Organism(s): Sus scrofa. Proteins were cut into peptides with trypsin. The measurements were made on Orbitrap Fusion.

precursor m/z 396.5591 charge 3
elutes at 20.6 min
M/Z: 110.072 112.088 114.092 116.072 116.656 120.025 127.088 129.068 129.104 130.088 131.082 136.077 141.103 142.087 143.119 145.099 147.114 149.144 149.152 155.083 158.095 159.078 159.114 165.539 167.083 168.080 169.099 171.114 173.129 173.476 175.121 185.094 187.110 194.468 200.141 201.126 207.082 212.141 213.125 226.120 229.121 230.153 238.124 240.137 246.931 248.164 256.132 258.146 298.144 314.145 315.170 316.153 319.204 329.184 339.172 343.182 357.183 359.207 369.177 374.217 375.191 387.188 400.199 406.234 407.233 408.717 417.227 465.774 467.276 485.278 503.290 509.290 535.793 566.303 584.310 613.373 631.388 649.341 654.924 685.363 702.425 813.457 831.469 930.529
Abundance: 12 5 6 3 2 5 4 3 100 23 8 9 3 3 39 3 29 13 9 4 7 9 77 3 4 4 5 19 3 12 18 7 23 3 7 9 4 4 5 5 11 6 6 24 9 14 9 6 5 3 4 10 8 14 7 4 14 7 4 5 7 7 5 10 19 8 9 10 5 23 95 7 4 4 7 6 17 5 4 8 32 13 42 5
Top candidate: VASVEAKPSATK
Probability correct: 99%
Calculated mass: 1186.6558 Da | Matched intensity: 74% | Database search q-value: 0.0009 | Measured neutral mass: 1186.655 Da | Order not shown by the fragments: V1-A2
What each peak is:
y1 +K	147.114
y2 +T	248.164
y3 +A	319.204
y4 +S	406.234
y5 +P	503.290
y6 +K	631.388
y7 +A	702.425
y8 +E	831.469
y9 +V	930.529
y9++	465.774
y10++ +S	509.290
b2 +VA	171.114
b3 +S	258.146
y1-H2O	129.104
y1-NH3	130.088
y2-NH3++	116.072
y5-H2O	485.278
y6-H2O	613.373
y8-H2O	813.457
y8-H2O++	407.233
b3-H2O	240.137
a2	143.119
a3	230.153
internal AS-CO	131.082
internal AS	159.078
internal SV-CO	159.114
internal PS-H2O	167.083
internal SV-H2O	169.099
internal PS	185.094
internal SV	187.110
internal AK	200.141
internal VE-CO	201.126
internal VE	229.121
internal PSA-H2O	238.124
internal PSA	256.132
internal SVE-H2O	298.144
internal SVE	316.153
internal EAK	329.184
internal PSAT	357.183